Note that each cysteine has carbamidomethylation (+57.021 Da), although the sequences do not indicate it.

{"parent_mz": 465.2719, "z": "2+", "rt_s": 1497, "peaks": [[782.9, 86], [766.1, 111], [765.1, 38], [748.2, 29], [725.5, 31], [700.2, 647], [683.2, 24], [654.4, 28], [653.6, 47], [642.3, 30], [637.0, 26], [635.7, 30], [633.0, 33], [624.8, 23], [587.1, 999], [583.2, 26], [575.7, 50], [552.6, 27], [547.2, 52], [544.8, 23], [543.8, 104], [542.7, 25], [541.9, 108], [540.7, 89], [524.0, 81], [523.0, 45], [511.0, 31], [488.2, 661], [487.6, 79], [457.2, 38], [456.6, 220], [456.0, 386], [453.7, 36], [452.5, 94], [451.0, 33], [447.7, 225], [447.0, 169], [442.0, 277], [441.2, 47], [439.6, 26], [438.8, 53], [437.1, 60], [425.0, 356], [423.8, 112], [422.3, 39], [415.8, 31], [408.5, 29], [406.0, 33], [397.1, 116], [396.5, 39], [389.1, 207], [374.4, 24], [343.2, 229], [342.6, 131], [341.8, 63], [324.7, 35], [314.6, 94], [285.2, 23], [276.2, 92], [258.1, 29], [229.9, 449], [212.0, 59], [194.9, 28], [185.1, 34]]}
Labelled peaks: [(276.2, "y2"), (389.1, "y3"), (488.2, "y4"), (587.1, "y5"), (700.2, "y6"), (229.9, "b2"), (343.2, "b3"), (442.0, "b4"), (212.0, "b2-18"), (425.0, "b4-17"), (523.0, "b5-18"), (524.0, "b5-17"), (766.1, "b7-17"), (456.0, "parent-18^2+")]
Top hit: DNLVVLEK (very strong)
Formula: C41H72N10O14
Monoisotopic mass: 928.5229 Da
Mass error: +6.8 ppm
Intensity explained: 61%
Bonds covered: 5 of 7
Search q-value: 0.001
Protein: Glucose-1-phosphate adenylyltransferase (C8U37_105120, A0A2T5IN24)
Location: 368-375
Protein's organism: Trichococcus patagoniensis

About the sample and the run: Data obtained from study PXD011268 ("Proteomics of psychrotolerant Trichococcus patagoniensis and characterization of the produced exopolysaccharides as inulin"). The material is from Trichococcus patagoniensis. The sample: strain: DSM 18806T; material: cells; treatment: growth at 0 °C; extract: French press lysate, in-gel tryptic digest; fraction: gel slice c. Digest: trypsin. The instrument in this experiment was LTQ Orbitrap; ions were fragmented by CID. Fragment tolerance: 0.5 m/z.